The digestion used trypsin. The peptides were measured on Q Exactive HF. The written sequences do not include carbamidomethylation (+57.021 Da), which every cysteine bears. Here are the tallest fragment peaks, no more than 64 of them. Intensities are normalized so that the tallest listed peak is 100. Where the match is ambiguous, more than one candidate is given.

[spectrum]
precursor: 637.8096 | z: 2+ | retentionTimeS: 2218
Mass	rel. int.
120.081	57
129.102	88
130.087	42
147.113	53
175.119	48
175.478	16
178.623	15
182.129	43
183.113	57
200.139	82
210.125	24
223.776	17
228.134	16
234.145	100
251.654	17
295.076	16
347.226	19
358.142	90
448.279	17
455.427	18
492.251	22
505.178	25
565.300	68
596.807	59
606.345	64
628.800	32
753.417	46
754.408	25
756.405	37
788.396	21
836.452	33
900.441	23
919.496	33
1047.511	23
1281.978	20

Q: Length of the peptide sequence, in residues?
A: 11 residues long.

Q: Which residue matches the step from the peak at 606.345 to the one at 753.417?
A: The residue mass of phenylalanine (F) is 147.068, which matches the gap of 147.072.

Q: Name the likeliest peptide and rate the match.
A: QVM[Oxidation]M[Oxidation]FSATLSK (very high)

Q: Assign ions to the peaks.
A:
mz,ion
120.08,imm. F
129.10,y1-H2O
130.09,y1-NH3
147.11,y1
200.14,a2
210.13,b2-H2O
228.13,b2
234.15,y2
295.08,internal-M[Oxidation]M[Oxidation]
347.23,y3
358.14,b3-NH3
448.28,y4
505.18,b4-NH3
606.35,y6
628.80,prec-H2O(2+)
753.42,y7
836.45,y8-CH4SO
900.44,y8